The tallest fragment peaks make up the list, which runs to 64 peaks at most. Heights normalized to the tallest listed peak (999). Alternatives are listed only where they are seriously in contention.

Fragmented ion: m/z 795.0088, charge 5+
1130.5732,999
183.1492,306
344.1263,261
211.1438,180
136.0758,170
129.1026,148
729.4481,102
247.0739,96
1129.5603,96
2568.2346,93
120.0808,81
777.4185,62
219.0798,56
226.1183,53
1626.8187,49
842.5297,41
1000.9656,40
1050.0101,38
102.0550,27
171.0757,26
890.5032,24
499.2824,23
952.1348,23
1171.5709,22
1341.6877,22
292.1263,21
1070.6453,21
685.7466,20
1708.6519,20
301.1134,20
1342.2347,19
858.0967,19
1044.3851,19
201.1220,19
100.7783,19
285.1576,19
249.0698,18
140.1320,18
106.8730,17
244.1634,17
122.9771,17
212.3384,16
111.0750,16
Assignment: YQKPLFIVENGLGAVDKVEEDGTIQDDYRINYLR
Chance of being right: 0.60
Other candidates: n/a
What each peak is:
mz,ion
499.2824,y7++
1626.8187,y13
1050.0101,y17++
1171.5709,y19++
1341.6877,y23++
292.1263,b2
777.4185,b6
890.5032,b7
102.0550,E immonium
120.0808,F immonium
136.0758,Y immonium

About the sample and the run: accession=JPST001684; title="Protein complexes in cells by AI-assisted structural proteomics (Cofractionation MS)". The sample derives from Bacillus subtilis subsp. subtilis str. 168. Proteolysis was carried out with trypsin. Acquisition instrument: Q Exactive.